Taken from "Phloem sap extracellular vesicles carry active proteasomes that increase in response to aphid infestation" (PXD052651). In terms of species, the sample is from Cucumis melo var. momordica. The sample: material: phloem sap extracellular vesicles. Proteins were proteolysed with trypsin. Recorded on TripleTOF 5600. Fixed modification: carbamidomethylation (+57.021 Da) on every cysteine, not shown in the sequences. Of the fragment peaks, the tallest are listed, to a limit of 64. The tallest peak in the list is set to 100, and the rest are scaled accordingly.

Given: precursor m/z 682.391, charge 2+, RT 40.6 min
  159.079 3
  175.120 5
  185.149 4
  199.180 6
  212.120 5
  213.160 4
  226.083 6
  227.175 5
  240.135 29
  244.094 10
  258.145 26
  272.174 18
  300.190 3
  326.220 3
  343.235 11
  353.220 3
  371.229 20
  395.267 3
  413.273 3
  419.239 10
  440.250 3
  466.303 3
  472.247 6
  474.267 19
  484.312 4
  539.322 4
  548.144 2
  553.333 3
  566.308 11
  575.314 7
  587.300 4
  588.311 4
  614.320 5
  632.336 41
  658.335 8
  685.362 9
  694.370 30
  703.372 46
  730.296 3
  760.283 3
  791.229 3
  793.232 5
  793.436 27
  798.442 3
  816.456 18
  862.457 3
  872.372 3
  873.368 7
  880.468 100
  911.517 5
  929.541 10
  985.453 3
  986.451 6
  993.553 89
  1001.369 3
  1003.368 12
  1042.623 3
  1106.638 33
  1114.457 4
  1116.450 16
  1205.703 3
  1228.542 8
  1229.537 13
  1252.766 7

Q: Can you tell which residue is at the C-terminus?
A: Arginine (R).

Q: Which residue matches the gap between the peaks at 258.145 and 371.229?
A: The distance between the peaks is 113.084, which fits the residue mass of leucine or isoleucine (L/I), 113.084.

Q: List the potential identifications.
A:
1. ASVILSVQFFPR	high, 99%

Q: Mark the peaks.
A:
* 159.079 = b2
* 175.120 = y1
* 199.180 = int IL-CO
* 213.160 = int VI
* 227.175 = int IL
* 240.135 = b3-H2O
* 258.145 = b3
* 272.174 = y2
* 300.190 = int SVI
* 343.235 = a4
* 353.220 = b4-H2O
* 371.229 = b4
* 413.273 = int SVIL
* 419.239 = y3
* 466.303 = b5-H2O
* 484.312 = b5
* 553.333 = b6-H2O
* 566.308 = y4
* 694.370 = y5
* 793.436 = y6
* 862.457 = y7-H2O
* 880.468 = y7
* 993.553 = y8
* 1106.638 = y9
* 1205.703 = y10

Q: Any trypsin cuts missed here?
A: No missed cleavages.

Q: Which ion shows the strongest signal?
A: Identity of m/z 880.468: y7 - the last 7 residues (SVQFFPR), charge 1+.

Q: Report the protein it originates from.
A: soluble epoxide hydrolase (E5676_scaffold655G001190, A0A5A7TNE2), residues 154 to 165.

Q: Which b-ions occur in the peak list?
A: b2, b3, b4 and b5.